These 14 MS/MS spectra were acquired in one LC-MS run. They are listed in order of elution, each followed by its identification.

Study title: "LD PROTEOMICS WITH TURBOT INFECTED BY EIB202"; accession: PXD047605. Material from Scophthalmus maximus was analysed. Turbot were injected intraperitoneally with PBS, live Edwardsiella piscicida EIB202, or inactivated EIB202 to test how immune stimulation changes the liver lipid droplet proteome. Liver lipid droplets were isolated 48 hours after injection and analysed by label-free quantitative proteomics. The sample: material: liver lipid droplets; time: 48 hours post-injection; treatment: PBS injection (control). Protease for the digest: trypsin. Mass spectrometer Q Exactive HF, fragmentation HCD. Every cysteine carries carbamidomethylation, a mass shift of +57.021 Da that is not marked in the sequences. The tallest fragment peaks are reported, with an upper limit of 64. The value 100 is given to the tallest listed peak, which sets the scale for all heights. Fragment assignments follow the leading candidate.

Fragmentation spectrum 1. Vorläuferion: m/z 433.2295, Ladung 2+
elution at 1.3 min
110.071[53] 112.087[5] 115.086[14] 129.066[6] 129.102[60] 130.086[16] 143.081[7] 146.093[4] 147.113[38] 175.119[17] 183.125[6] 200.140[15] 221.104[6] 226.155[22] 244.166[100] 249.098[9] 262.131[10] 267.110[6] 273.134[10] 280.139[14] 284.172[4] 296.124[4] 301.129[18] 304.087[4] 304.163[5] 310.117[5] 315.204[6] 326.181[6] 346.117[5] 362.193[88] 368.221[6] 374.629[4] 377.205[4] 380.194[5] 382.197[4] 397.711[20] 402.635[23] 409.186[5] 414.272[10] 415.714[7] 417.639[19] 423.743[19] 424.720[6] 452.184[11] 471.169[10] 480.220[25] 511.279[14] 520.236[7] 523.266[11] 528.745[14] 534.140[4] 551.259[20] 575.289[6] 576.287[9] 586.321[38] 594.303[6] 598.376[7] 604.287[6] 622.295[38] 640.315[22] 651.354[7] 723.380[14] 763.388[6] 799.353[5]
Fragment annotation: 147.113 (y1 +K) | 244.166 (y2 +P) | 315.204 (y3 +A) | 414.272 (y4 +V) | 586.321 (y6 +GD) | 723.380 (y7 +H) | 362.193 (y7^2+) | 397.711 (y8^2+ +A) | 143.081 (b2 +AA) | 280.139 (b3 +H) | 452.184 (b5 +GD) | 551.259 (b6 +V) | 622.295 (b7 +A) | 129.102 (y1-H2O) | 130.086 (y1-NH3) | 226.155 (y2-H2O) | 262.131 (b3-H2O) | 604.287 (b7-H2O) | 115.086 (a2) | 523.266 (a6) | 594.303 (a7) | 424.720 (precursor-NH3^2+) | 310.117 (int(HGD)) | 409.186 (int(HGDV)) | 110.071 (imm(H))
Best candidate: AAHGDVAPK
Assignment confidence: 99%
Formula: C37H60N12O12; Theoretical neutral mass: 864.4454 Da; Residues whose order the peaks leave open: G4-D5

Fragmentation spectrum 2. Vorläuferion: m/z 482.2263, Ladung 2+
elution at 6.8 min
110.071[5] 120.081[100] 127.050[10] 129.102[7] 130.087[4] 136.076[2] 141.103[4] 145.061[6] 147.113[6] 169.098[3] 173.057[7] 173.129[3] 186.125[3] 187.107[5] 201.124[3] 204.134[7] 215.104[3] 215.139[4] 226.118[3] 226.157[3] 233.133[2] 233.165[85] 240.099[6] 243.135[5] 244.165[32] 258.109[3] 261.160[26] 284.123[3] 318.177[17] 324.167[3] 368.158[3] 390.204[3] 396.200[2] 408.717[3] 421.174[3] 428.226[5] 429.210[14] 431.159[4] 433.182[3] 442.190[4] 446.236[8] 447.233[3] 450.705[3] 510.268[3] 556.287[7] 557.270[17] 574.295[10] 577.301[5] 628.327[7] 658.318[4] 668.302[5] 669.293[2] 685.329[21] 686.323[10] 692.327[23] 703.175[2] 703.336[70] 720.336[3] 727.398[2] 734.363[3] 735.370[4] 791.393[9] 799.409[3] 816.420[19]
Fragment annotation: 147.113 (y1 +K) | 244.165 (y2 +P) | 577.301 (y5 +M(ox)SV) | 692.327 (y6 +D) | 791.393 (y7 +V) | 396.200 (y7^2+) | 173.057 (b2 +GD) | 129.102 (y1-H2O) | 130.087 (y1-NH3) | 226.157 (y2-H2O) | 628.327 (y6-CH4SO) | 727.398 (y7-CH4SO) | 145.061 (a2)
Best candidate: GDVDM(ox)SVPK
Assignment confidence: 90%
Formula: C39H66N10O16S; Theoretical neutral mass: 962.4379 Da; Residues whose order the peaks leave open: G1-D2, M5-V7

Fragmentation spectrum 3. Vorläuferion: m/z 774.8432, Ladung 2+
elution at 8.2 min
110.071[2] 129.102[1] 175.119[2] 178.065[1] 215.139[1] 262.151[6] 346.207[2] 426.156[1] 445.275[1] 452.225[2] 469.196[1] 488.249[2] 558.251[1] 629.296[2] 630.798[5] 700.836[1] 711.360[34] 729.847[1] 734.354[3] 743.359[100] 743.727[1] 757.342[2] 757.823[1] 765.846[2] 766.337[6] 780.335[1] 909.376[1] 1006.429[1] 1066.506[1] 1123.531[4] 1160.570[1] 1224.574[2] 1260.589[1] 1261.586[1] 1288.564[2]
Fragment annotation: 175.119 (y1 +R) | 452.225 (y4 +GGY) | 1066.506 (y9) | 1123.531 (y10 +G) | 1260.589 (y11 +H) | 630.798 (y11^2+) | 426.156 (b3 +CQH) | 766.337 (precursor-NH3^2+) | 110.071 (imm(H)) | 1261.586 (y11 13C)
Best candidate: CQHGCQNLVGGYR
Assignment confidence: 90%
Formula: C62H97N23O20S2; Theoretical neutral mass: 1547.6722 Da; Residues whose order the peaks leave open: C1-Q2, C5-V9, G10-Y12

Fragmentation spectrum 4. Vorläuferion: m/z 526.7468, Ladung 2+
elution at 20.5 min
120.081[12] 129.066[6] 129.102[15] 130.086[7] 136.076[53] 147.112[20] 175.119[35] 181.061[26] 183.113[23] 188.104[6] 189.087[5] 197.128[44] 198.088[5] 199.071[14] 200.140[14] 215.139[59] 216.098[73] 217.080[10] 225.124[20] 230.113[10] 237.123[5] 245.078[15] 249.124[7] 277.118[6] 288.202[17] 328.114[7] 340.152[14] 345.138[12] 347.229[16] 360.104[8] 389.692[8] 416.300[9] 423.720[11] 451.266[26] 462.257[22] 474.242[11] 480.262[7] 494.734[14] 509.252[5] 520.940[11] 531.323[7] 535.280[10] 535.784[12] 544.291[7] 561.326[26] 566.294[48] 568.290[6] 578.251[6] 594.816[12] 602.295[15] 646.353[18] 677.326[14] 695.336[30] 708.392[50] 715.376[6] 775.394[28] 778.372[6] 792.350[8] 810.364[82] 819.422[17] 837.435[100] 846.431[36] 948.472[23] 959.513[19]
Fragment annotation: 175.119 (y1 +R) | 288.202 (y2 +I) | 451.266 (y3 +Y) | 566.294 (y4 +D) | 695.336 (y5 +E) | 810.364 (y6 +D) | 677.326 (y5-H2O) | 792.350 (y6-H2O) | 225.124 (b2-H2O) | 340.152 (b3-H2O) | 215.139 (a2) | 360.104 (int(DED)) | 136.076 (imm(Y))
Best candidate: ELDEDYIR
Assignment confidence: 99%
Formula: C45H69N11O18; Theoretical neutral mass: 1051.4822 Da; Protein match: Coactosin-like protein (cotl1, A0A8D3E6L8); Taxon: Scophthalmus maximus; Residues whose order the peaks leave open: E1-L2
Likely co-fragmented peptide: SQEFVDSIK, charge 2, m/z 526.77; its peaks: 147.112 (y1) | 216.098 (b2) | 345.138 (b3) | 347.229 (y3) | 462.257 (y4) | 561.326 (y5) | 708.392 (y6) | 837.435 (y7)

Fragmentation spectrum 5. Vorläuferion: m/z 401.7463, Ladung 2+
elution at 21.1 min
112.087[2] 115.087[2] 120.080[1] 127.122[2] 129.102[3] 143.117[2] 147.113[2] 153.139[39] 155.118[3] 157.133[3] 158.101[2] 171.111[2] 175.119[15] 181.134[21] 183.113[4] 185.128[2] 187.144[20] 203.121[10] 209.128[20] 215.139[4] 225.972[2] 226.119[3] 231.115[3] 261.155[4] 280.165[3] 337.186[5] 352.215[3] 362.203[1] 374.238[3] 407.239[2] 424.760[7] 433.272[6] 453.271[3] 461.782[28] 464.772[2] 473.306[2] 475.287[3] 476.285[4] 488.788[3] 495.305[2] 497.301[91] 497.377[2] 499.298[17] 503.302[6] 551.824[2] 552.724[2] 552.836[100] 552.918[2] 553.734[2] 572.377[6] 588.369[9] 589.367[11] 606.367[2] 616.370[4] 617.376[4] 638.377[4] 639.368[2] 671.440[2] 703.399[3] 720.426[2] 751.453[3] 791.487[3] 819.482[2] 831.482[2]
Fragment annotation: 147.113 (y1 +K) | 261.155 (y2 +N) | 374.238 (y3 +L) | 473.306 (y4 +V) | 572.377 (y5 +V) | 671.440 (y6 +V) | 231.115 (b2 +MV) | 129.102 (y1-H2O) | 203.121 (a2)
Best candidate: MVVVLNK
Assignment confidence: 90%
Formula: C36H67N9O9S; Theoretical neutral mass: 801.4782 Da; Residues whose order the peaks leave open: none

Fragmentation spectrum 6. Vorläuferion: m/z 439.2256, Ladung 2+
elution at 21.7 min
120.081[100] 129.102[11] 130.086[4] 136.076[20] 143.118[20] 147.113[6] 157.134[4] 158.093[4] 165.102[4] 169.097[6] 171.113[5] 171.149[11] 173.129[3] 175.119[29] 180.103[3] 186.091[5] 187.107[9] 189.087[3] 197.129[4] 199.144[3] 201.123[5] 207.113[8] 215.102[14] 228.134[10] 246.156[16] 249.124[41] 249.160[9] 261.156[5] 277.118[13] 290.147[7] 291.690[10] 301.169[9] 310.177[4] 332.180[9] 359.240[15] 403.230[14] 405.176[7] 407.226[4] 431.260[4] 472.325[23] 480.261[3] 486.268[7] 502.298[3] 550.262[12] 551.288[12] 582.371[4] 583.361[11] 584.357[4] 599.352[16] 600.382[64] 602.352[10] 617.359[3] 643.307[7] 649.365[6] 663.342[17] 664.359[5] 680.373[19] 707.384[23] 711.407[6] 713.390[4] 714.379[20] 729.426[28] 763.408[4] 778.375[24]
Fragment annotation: 175.119 (y1 +R) | 290.147 (y2 +D) | 403.230 (y3 +L) | 550.262 (y4 +M(ox)) | 663.342 (y5 +L) | 332.180 (y5^2+) | 778.375 (y6 +D) | 215.102 (b2 +VD) | 158.093 (y1-NH3) | 486.268 (y4-CH4SO) | 599.352 (y5-CH4SO) | 714.379 (y6-CH4SO) | 310.177 (b3-H2O) | 187.107 (a2) | 407.226 (precursor-CH4SO^2+)
Best candidate: VDLM(ox)LDR
Assignment confidence: 99%
Formula: C36H64N10O13S; Theoretical neutral mass: 876.4375 Da; Residues whose order the peaks leave open: none
Likely co-fragmented peptide: LNFAVANK, charge 2, m/z 438.75; its peaks: 147.113 (y1) | 228.134 (b2) | 261.156 (y2) | 431.260 (y4) | 502.298 (y5) | 649.365 (y6) | 763.408 (y7)

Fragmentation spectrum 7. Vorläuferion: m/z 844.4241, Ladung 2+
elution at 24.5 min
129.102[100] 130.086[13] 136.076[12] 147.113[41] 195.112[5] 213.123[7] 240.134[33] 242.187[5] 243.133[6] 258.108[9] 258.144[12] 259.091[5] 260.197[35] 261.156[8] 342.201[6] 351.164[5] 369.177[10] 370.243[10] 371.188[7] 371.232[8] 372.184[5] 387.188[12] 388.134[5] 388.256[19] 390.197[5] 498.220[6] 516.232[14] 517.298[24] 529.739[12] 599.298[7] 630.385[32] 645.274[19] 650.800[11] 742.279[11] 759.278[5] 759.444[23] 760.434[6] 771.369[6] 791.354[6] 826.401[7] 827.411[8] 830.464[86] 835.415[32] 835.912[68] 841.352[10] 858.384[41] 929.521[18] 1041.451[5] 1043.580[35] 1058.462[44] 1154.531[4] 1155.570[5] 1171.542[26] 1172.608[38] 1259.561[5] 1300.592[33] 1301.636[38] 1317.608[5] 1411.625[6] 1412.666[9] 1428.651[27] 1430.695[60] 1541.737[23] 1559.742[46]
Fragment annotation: 147.113 (y1 +K) | 260.197 (y2 +L) | 388.256 (y3 +Q) | 517.298 (y4 +E) | 630.385 (y5 +L) | 830.464 (y7 +AE) | 929.521 (y8 +V) | 1043.580 (y9 +N) | 1172.608 (y10 +E) | 1430.695 (y12 +EE) | 1559.742 (y13 +E) | 258.144 (b2 +KE) | 387.188 (b3 +E) | 516.232 (b4 +E) | 645.274 (b5 +E) | 858.384 (b7 +NV) | 1058.462 (b9 +AE) | 529.739 (b9^2+) | 1171.542 (b10 +L) | 1300.592 (b11 +E) | 650.800 (b11^2+) | 1428.651 (b12 +Q) | 1541.737 (b13 +L) | 771.369 (b13^2+) | 129.102 (y1-H2O) | 130.086 (y1-NH3) | 242.187 (y2-H2O) | 370.243 (y3-H2O) | 371.232 (y3-NH3) | 240.134 (b2-H2O) | 369.177 (b3-H2O) | 498.220 (b4-H2O) | 742.279 (b6-NH3) | 841.352 (b7-NH3) | 1041.451 (b9-NH3) | 1154.531 (b10-NH3) | 1411.625 (b12-NH3) | 835.415 (precursor-H2O^2+) | 835.912 (precursor-NH3^2+) | 243.133 (int(EL)) | 258.108 (int(EQ)) | 259.091 (int(EE)) | 388.134 (int(EEE))
Best candidate: KEEEENVAELEQLK
Assignment confidence: 99%
Formula: C71H118N18O29; Theoretical neutral mass: 1686.8312 Da; Residues whose order the peaks leave open: A8-E9

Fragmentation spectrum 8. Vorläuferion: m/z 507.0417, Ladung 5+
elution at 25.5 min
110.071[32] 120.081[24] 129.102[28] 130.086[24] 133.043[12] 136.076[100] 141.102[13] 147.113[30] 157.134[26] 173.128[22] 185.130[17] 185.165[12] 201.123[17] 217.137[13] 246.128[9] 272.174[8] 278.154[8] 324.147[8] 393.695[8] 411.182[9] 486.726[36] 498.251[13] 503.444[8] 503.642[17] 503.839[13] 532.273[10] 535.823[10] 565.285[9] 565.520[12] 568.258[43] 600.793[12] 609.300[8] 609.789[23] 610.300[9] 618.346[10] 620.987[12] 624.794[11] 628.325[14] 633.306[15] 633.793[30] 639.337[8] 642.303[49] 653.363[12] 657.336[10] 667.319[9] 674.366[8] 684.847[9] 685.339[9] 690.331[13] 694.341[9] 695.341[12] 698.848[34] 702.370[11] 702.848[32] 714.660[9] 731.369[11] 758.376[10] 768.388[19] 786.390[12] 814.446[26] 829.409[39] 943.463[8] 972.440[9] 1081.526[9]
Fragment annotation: 147.113 (y1 +K) | 278.154 (y2 +M) | 657.336 (y5 +HEL) | 786.390 (y6 +E) | 393.695 (y6^2+) | 972.440 (y8 +GE) | 486.726 (y8^2+) | 568.258 (y9^2+ +Y) | 624.794 (y10^2+ +I) | 411.182 (b3 +CLH) | 642.303 (b11^2+) | 698.848 (b12^2+ +I) | 129.102 (y1-H2O) | 130.086 (y1-NH3) | 639.337 (y5-H2O) | 633.306 (b11-H2O^2+) | 633.793 (b11-NH3^2+) | 690.331 (b12-NH3^2+) | 133.043 (a1) | 246.128 (a2) | 503.444 (precursor-H2O^5+) | 503.642 (precursor-NH3^5+) | 173.128 (int(SL-CO)) | 201.123 (int(SL)) | 532.273 (int(PTGIY)) | 110.071 (imm(H)) | 136.076 (imm(Y)) | 503.839 (precursor-NH3^5+ 13C)
Best candidate: CLHTCSLRPTGIYGEEHELMK
Assignment confidence: 90%
Formula: C107H171N31O34S3; Theoretical neutral mass: 2530.1767 Da; Residues whose order the peaks leave open: C1-H3, T4-G11, G14-E15, H17-L19

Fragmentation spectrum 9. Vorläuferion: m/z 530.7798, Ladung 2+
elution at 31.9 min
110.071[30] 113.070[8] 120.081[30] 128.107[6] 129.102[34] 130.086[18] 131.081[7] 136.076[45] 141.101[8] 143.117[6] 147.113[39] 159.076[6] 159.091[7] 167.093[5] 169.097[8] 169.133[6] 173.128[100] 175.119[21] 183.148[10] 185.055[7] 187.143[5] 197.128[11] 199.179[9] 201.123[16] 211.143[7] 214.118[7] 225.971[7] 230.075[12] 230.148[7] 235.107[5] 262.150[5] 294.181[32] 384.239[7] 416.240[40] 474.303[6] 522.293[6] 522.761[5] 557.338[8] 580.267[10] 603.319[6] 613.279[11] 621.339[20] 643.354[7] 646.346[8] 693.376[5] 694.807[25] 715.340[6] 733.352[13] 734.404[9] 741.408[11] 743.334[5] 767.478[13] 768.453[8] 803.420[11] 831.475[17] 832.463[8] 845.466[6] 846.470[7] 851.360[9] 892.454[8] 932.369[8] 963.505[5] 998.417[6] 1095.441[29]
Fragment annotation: 175.119 (y1 +R) | 262.150 (y2 +S) | 474.303 (y4 +LV) | 621.339 (y5 +M(ox)) | 831.475 (y7 +PI) | 416.240 (y7^2+) | 230.075 (b2 +DN) | 557.338 (y5-CH4SO) | 767.478 (y7-CH4SO) | 384.239 (y7-CH4SO^2+)
Best candidate: DNPIM(ox)LVSR
Assignment confidence: 90%
Formula: C44H77N13O15S; Theoretical neutral mass: 1059.5383 Da; Residues whose order the peaks leave open: D1-N2, P3-I4, L6-V7

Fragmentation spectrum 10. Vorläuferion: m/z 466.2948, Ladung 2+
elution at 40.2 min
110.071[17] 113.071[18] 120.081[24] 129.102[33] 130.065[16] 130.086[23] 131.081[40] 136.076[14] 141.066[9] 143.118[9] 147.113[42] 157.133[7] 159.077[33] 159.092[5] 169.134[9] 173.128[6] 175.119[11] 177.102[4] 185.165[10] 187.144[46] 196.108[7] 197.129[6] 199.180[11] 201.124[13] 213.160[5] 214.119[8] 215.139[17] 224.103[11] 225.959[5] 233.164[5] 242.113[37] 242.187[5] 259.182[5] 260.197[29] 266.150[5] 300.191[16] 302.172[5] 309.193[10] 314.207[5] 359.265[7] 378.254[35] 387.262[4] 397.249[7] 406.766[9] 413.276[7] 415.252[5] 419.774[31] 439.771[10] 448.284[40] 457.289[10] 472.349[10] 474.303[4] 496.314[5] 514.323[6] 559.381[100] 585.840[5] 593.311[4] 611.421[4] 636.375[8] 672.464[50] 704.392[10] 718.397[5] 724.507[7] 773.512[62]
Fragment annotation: 147.113 (y1 +K) | 260.197 (y2 +L) | 359.265 (y3 +V) | 472.349 (y4 +L) | 559.381 (y5 +S) | 672.464 (y6 +I) | 773.512 (y7 +T) | 387.262 (y7^2+) | 159.077 (b2 +GT) | 129.102 (y1-H2O) | 130.086 (y1-NH3) | 242.187 (y2-H2O) | 378.254 (y7-H2O^2+) | 141.066 (b2-H2O) | 242.113 (b3-H2O) | 131.081 (a2) | 457.289 (precursor-H2O^2+) | 173.128 (int(IS-CO)) | 185.165 (int(LV-CO)) | 187.144 (int(TI-CO)) | 197.129 (int(TI-H2O)) | 201.124 (int(IS)) | 213.160 (int(LV)) | 215.139 (int(TI)) | 300.191 (int(SLV)) | 302.172 (int(TIS)) | 314.207 (int(ISL)) | 413.276 (int(ISLV)) | 415.252 (int(TISL))
Best candidate: GTTISLVLK
Assignment confidence: 99%
Formula: C42H78N10O13; Theoretical neutral mass: 930.5750 Da; Residues whose order the peaks leave open: G1-T2

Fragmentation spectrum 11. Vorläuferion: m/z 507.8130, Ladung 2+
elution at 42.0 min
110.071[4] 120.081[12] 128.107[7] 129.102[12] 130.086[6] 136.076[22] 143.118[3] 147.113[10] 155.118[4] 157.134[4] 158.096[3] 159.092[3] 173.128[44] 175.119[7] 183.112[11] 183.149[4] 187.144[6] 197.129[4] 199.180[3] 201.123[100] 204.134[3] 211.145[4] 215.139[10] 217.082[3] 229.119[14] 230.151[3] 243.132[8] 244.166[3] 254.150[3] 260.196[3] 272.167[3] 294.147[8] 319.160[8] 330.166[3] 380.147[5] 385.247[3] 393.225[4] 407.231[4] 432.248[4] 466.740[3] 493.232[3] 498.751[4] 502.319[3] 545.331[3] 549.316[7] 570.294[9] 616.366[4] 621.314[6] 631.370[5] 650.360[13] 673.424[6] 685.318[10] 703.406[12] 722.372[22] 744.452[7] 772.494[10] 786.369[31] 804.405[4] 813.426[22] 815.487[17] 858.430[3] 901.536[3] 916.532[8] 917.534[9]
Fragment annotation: 147.113 (y1 +K) | 260.196 (y2 +L) | 230.151 (y4^2+ +QA) | 673.424 (y6 +TL) | 772.494 (y7 +V) | 901.536 (y8 +E) | 243.132 (b2 +LE) | 129.102 (y1-H2O) | 130.086 (y1-NH3) | 215.139 (a2)
Best candidate: LEVTLQALK
Assignment confidence: 90%
Formula: C46H83N11O14; Theoretical neutral mass: 1013.6121 Da; Residues whose order the peaks leave open: T4-L5, Q6-A7
Likely co-fragmented peptide: VTLSALIDGK, charge 2, m/z 508.80; its peaks: 201.123 (b2) | 204.134 (y2) | 319.160 (y3) | 432.248 (y4) | 545.331 (y5) | 616.366 (y6) | 917.534 (y9)

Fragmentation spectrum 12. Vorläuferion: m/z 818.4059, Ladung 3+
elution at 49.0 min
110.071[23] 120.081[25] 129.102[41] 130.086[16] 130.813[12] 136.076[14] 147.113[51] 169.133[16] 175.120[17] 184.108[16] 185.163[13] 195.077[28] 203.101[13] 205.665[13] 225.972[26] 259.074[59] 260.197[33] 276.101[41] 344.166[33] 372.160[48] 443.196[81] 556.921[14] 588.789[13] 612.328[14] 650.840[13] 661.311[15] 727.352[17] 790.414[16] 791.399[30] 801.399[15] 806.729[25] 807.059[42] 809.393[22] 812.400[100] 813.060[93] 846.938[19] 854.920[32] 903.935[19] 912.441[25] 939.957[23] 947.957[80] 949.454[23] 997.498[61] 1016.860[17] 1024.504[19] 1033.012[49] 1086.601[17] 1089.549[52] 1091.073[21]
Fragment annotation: 147.113 (y1 +K) | 260.197 (y2 +L) | 1086.601 (y9) | 612.328 (y10^2+ +H) | 790.414 (y13^2+ +NQN) | 854.920 (y14^2+ +E) | 912.441 (y15^2+ +D) | 947.957 (y16^2+ +A) | 997.498 (y17^2+ +V) | 1033.012 (y18^2+ +A) | 1089.549 (y19^2+ +I) | 276.101 (b2 +QM(ox)) | 129.102 (y1-H2O) | 130.086 (y1-NH3) | 903.935 (y15-NH3^2+) | 1024.504 (y18-NH3^2+) | 259.074 (b2-NH3) | 372.160 (b3-NH3) | 443.196 (b4-NH3) | 727.352 (b7-H2O) | 812.400 (precursor-H2O^3+) | 110.071 (imm(H))
Best candidate: QM(ox)IAVADENQNHNLELDEILK
Assignment confidence: 99%
Formula: C103H169N29O38S; Theoretical neutral mass: 2452.1904 Da; Residues whose order the peaks leave open: Q1-M2, N9-N11, N13-I19

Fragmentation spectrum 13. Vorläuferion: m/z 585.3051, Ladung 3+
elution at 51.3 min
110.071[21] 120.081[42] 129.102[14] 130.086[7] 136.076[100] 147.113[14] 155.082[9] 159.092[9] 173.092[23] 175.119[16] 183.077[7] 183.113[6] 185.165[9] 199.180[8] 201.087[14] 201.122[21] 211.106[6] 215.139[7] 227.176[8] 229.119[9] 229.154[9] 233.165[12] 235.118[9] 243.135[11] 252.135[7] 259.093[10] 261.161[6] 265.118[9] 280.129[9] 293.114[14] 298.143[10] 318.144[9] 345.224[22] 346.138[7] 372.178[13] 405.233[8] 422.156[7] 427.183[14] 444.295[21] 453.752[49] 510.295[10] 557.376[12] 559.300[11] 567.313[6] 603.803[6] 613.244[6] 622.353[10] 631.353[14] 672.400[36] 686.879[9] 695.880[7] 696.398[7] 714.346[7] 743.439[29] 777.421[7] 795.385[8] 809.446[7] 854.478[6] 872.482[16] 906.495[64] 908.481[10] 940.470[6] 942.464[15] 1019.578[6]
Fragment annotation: 147.113 (y1 +K) | 559.300 (y5) | 809.446 (y7 +HI) | 906.495 (y8 +P) | 453.752 (y8^2+) | 1019.578 (y9 +I) | 510.295 (y9^2+) | 631.353 (y11^2+ +EL) | 695.880 (y12^2+ +E) | 777.421 (y13^2+ +Y) | 201.087 (b2 +EA) | 129.102 (y1-H2O) | 130.086 (y1-NH3) | 622.353 (y11-H2O^2+) | 686.879 (y12-H2O^2+) | 183.077 (b2-H2O) | 346.138 (b3-H2O) | 795.385 (b14-H2O^2+) | 173.092 (a2) | 199.180 (int(LI-CO)) | 215.139 (int(EL-CO)) | 227.176 (int(LI)) | 233.165 (int(IF-CO)) | 235.118 (int(PH)) | 243.135 (int(EL)) | 259.093 (int(EE)) | 261.161 (int(IF)) | 265.118 (int(YE-CO)) | 293.114 (int(YE)) | 372.178 (int(EEL)) | 422.156 (int(YEE)) | 110.071 (imm(H)) | 120.081 (imm(F)) | 136.076 (imm(Y))
Best candidate: EAYEELIPHIFAGHK
Assignment confidence: 99%
Formula: C82H120N20O23; Theoretical neutral mass: 1752.8835 Da; Residues whose order the peaks leave open: E1-A2, E5-L6, H9-I10, F11-H14

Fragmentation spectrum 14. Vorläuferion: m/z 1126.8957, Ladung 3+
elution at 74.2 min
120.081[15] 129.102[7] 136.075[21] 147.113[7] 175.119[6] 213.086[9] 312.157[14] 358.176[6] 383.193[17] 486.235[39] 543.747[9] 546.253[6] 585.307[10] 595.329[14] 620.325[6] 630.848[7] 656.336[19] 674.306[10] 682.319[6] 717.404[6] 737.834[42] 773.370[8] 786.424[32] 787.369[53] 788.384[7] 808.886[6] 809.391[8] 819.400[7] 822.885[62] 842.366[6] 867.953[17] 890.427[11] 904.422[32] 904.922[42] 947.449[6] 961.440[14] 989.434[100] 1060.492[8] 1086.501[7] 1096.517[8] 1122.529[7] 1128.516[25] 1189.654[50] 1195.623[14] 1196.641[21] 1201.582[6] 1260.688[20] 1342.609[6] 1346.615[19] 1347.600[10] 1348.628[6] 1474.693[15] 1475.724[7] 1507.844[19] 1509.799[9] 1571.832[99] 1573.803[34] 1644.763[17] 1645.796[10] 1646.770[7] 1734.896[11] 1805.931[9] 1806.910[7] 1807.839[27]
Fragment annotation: 147.113 (y1 +K) | 620.325 (y6) | 1189.654 (y11) | 595.329 (y11^2+) | 1260.688 (y12 +A) | 630.848 (y12^2+) | 1571.832 (y15 +PDV) | 786.424 (y15^2+) | 1734.896 (y16 +Y) | 867.953 (y16^2+) | 1805.931 (y17 +A) | 1195.623 (y22^2+) | 842.366 (b8) | 989.434 (b9 +F) | 543.747 (b10^2+ +P) | 1346.615 (b12 +PY) | 737.834 (b13^2+ +Q) | 787.369 (b14^2+ +V) | 1644.763 (b15 +A) | 822.885 (b15^2+) | 1807.839 (b16 +Y) | 904.422 (b16^2+) | 129.102 (y1-H2O) | 1507.844 (y15-CH4SO) | 961.440 (a9) | 213.086 (int(PD)) | 312.157 (int(PDV)) | 358.176 (int(PPY)) | 383.193 (int(PDVA)) | 486.235 (int(PPYQ)) | 585.307 (int(PPYQV)) | 656.336 (int(PPYQVA)) | 120.081 (imm(F)) | 136.075 (imm(Y)) | 904.922 (b16^2+ 13C)
Best candidate: RPEEGESGFPPYQVAYPDVAPVM(ox)LLSEASVK
Assignment confidence: 90%
Formula: C152H232N36O49S; Theoretical neutral mass: 3377.6490 Da; Residues whose order the peaks leave open: R1-G8, P11-Y12, P17-V19, P21-L25, S26-V30